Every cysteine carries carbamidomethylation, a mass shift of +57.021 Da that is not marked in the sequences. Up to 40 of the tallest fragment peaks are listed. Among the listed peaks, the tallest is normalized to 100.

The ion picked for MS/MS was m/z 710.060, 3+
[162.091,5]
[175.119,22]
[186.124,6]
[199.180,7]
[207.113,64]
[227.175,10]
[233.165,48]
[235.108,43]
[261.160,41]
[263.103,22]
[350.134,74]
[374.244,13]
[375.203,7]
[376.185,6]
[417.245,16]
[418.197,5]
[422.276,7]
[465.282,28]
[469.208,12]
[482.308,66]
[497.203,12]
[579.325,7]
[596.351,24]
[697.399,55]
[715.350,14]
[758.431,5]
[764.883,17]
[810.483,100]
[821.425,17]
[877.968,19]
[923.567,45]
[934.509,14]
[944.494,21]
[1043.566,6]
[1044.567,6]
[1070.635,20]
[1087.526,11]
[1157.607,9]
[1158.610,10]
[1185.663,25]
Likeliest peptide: LFILLVGERPEEVTDLER, 90%
Modified residues: none
Elemental formula: C96H158N24O30
Monoisotopic mass: 2127.1576 Da
Matched intensity: 25%
Bonds covered: 8 of 17
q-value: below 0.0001
Neutral mass: 2127.158 Da
Residues whose order the peaks leave open: L1-F2, G7-R9, P10-D15, L16-E17
Fragment matches: [(175.12, "y1+"), (233.17, "a2+"), (261.16, "b2+"), (374.24, "b3+"), (417.25, "y3+"), (715.35, "y12++"), (764.88, "y13++"), (821.43, "y14++"), (877.97, "y15++"), (934.51, "y16++"), (1087.53, "y9+")]
Further peaks fit a co-eluting peptide: FLNVGENLWGLR/2 at m/z 709.38, with b3+ 375.20, y6+ 758.43, y8+ 944.49, y9+ 1043.57, y10+ 1157.61

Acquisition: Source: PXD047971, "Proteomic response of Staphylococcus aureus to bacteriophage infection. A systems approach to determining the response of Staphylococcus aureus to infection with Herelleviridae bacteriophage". The analysed material came from Staphylococcus aureus. Digestion of the proteins employed trypsin. Instrument for these spectra: Q Exactive HF.